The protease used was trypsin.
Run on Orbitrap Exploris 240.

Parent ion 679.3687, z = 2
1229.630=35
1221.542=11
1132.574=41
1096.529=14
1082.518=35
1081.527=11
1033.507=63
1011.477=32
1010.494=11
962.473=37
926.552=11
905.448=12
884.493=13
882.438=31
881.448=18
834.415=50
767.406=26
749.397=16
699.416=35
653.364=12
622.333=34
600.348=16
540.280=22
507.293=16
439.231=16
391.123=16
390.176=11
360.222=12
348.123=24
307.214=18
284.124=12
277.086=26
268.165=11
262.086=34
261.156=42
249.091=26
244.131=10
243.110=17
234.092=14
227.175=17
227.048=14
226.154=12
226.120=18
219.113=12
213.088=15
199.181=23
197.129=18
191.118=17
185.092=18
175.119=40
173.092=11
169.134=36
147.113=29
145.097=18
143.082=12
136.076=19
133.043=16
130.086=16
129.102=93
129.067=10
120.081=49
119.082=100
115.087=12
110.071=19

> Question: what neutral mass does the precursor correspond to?
Take the m/z, subtract 1.00728, multiply what remains by 2, and you get 1356.723 Da.

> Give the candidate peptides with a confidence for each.
1. KPVAGAPDVSFNR (probable)

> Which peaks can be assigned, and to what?
175.119 y(1)+ | 622.333 y(5)+ | 834.415 y(7)+ | 905.448 y(8)+ | 962.473 y(9)+ | 1033.507 y(10)+ | 1132.574 y(11)+ | 1229.630 y(12)+ | 226.154 b(2)+ | 307.214 b(3)-H2O+ | 507.293 b(6)-NH3+ | 226.120 internal GAP | 268.165 internal PVA | 284.124 internal APD | 120.081 Imm-F

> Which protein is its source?
COP9 signalosome complex subunit 8 (COPS8, A0A5F9CY75), residues 166 to 178; the same sequence is also encoded elsewhere (other genes: 1).

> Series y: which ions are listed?
y1, y5, y7, y8, y9, y10, y11 and y12.

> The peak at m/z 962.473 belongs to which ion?
The ion y(9)+ gives the peak at m/z 962.473; it corresponds to the last 9 residues (GAPDVSFNR), charge 1+.

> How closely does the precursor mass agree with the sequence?
The mass error is +5.8 ppm, as the calculated m/z is 679.3648.